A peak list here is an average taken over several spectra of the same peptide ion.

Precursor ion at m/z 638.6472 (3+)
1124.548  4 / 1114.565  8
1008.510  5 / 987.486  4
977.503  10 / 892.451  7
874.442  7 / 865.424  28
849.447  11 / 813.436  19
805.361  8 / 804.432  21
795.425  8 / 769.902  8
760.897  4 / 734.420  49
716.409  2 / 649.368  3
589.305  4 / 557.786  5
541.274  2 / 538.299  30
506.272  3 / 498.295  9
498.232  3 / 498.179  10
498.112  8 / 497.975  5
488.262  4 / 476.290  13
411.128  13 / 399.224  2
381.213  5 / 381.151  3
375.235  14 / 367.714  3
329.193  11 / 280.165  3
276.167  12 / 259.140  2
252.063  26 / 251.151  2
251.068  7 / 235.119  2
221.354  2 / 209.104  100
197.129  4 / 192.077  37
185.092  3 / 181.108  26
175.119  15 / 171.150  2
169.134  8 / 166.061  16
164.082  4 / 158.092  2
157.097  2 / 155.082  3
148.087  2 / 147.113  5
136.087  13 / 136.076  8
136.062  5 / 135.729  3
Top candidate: AHPSLT(+79.97)LHQDPVYVTR (70%) or AHPS(+79.97)LTLHQDPVYVTR (30%)
Organism: Escherichia coli
Explained peaks for the leading candidate:
ion	m/z
immonium Y	136.076
internal PS-CO	157.097
y1-NH3	158.092
internal PV-CO	169.134
y1	175.119
a2	181.108
internal PS	185.092
internal PV	197.129
b2	209.104
internal HP	235.119
internal LH	251.151
y2-NH3	259.140
y2	276.167
y6 2+	367.714
y3	375.235
internal HQD	381.151
b5-H2O	488.262
b5	506.272
y4	538.299
y9 2+	557.786
b6-H3PO4	589.305
y6-H2O	716.409
y6	734.420
y14-H3PO4 2+	804.432
y7	849.447
y8	977.503
y9	1114.565

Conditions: Source species: Escherichia coli. MS/MS fragmentation: HCD.